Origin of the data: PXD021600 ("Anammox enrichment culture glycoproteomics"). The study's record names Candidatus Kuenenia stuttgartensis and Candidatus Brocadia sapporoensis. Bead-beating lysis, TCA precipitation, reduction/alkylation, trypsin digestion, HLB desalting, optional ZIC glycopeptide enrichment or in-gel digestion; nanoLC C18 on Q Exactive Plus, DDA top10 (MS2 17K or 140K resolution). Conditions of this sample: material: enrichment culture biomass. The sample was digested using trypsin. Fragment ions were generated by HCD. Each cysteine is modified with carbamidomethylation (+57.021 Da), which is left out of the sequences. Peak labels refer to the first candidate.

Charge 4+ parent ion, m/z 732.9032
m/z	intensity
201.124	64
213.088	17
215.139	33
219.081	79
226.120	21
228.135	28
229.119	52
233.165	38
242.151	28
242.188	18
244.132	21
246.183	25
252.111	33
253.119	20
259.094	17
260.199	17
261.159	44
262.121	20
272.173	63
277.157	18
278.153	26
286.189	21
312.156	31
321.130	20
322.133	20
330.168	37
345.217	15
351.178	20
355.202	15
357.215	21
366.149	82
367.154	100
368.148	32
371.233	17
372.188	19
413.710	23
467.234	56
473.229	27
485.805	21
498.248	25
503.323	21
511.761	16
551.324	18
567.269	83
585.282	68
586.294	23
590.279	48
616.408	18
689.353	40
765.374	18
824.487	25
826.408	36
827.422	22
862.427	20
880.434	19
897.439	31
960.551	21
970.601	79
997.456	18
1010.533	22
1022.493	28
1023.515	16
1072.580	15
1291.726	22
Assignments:
- 246.183: y2
- 503.323: y4
- 616.408: y5
- 970.601: y9
- 485.805: y9++
- 1291.726: y12
- 252.111: b2
- 351.178: b3
- 498.248: b4
- 585.282: b5
- 880.434: b8
- 511.761: b10++
- 357.215: y3-H2O
- 567.269: b5-H2O
- 862.427: b8-H2O
- 467.234: b9-H2O++
- 226.120: internal TAA-H2O
- 244.132: internal TAA
- 355.202: internal PTGV
- 371.233: internal IKE
- 551.324: internal PPTAAL
Plausible peptides:
1) HNVFSPPTAALQFNLGTYPTGVIKEVK [0.90]
Modifications: none
Molecular formula: C136H210N34O38
Theoretical neutral mass: 2927.5545 Da
Matched intensity: 32%
Bond coverage: 11 of 26
Order not shown by the fragments: H1-N2, P6-T8, L11-L15, G16-Y18, P19-V22, K24-E25, V26-K27
Looks chimeric with: LDTLNSLKDALLAHVAEENK (3+, m/z 732.07): b2 229.119, y2 261.159, b3 330.168, y5 590.279, y6 689.353, y7 826.408, y9 1010.533